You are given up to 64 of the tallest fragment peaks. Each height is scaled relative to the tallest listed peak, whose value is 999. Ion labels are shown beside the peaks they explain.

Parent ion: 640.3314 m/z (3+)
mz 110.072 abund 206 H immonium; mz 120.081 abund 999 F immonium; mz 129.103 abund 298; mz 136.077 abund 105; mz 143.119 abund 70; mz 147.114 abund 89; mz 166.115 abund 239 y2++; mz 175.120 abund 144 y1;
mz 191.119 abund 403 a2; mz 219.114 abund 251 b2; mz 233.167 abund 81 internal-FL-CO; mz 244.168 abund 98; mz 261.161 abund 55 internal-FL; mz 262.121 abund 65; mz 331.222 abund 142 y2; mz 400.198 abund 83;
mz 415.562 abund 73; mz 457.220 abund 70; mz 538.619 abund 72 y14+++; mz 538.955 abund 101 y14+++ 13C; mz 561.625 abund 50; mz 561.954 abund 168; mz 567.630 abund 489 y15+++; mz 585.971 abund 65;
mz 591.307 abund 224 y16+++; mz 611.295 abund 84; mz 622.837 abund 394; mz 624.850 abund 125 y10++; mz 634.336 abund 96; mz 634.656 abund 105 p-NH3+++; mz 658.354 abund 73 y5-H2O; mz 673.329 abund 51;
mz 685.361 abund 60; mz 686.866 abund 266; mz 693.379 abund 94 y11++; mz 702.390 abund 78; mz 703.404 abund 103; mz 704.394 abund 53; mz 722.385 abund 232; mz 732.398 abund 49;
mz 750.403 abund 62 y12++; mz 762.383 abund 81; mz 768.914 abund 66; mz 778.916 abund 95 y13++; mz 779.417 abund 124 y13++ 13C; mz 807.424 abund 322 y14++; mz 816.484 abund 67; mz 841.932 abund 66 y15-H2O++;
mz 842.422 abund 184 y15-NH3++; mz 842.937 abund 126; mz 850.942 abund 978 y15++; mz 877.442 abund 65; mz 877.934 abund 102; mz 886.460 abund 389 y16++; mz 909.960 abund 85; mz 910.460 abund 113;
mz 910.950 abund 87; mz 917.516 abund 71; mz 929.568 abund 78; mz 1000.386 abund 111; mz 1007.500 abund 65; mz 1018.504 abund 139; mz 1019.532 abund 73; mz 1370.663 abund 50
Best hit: FASGGNHAFLQLMVDRR
Confidence: 99%
Close rivals: -
Formula: C84H131N27O23S
Error: +4.8 ppm
Matched intensity: 60%
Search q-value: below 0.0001
Taxon: Acididesulfobacillus acetoxydans

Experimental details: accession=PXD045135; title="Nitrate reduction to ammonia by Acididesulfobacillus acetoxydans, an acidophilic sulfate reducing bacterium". The sample was prepared from Acididesulfobacillus acetoxydans. Experimental condition: strain: DSM 29876; material: cells; medium: anoxic basal medium with glycerol and yeast extract; time: mid-exponential phase; treatment: nitrate as electron acceptor (20 mM nitrate). The peptides result from digestion with trypsin. Tandem mass spectra were obtained on Orbitrap Exploris 480 by means of HCD fragmentation.